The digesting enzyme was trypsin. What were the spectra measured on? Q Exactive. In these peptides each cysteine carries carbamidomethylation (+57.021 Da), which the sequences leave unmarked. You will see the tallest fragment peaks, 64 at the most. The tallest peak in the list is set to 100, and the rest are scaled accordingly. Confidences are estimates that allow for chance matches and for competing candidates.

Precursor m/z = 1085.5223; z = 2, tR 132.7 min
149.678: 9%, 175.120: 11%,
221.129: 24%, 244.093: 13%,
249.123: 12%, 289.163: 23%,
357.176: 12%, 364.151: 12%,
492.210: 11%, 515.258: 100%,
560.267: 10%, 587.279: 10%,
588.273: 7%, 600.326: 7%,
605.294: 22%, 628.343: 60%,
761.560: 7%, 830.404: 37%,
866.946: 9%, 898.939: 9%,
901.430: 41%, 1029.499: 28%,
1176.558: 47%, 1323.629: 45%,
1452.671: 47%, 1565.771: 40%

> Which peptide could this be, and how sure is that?
  TFDQLLEFFQASDLPENR, 0.99

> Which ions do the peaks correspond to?
175.12 → y1
289.16 → y2
515.26 → y4
628.34 → y5
830.40 → y7
901.43 → y8
1029.50 → y9
1176.56 → y10
1323.63 → y11
1452.67 → y12
1565.77 → y13
249.12 → b2
364.15 → b3
492.21 → b4
605.29 → b5
587.28 → b5-H2O
588.27 → b5-NH3
221.13 → a2
244.09 → internal-DQ
357.18 → internal-DQL

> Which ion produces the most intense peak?
m/z 515.258: y4, the last 4 residues (PENR), charge 1+.

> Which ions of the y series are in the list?
y1, y2, y4, y5, y7, y8, y9, y10, y11, y12 and y13.

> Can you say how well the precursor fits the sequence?
With a calculated m/z of 1085.5262, the error comes to -3.6 ppm.